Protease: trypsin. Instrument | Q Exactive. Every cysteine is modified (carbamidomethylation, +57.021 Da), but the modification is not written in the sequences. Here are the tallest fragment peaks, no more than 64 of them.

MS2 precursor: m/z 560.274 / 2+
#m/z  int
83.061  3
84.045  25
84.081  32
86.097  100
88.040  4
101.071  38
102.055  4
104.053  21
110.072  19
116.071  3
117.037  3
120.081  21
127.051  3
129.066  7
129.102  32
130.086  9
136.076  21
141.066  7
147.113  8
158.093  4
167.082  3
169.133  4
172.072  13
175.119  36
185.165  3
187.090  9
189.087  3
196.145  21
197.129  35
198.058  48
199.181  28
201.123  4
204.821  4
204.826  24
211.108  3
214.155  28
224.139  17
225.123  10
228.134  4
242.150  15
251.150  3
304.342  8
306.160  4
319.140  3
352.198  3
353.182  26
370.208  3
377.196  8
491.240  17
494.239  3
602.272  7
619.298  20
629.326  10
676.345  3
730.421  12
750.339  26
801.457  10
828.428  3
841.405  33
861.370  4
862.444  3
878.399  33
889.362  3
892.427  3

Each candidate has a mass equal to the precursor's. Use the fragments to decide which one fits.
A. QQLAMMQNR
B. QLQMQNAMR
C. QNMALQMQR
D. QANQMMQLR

Best fit: B
Looking at matched b and y ions, we get 3 for A, 9 for B, 1 for C and 1 for D.

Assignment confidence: high
Annotation: 86.097 = imm L/I | 101.071 = a1 | 175.119 = y1 | 878.399 = y7 | 214.155 = a2 | 353.182 = b3-NH3 | 750.339 = y6 | 84.045 = imm Q-NH3 | 104.053 = imm M | 619.298 = y5 | 491.240 = y4 | 224.139 = b2-H2O | 242.150 = b2 | 225.123 = b2-NH3 | 377.196 = y3 | 602.272 = y5-NH3 | 306.160 = y2 | 158.093 = y1-NH3 | 861.370 = y7-NH3 | 370.208 = b3 | 352.198 = b3-H2O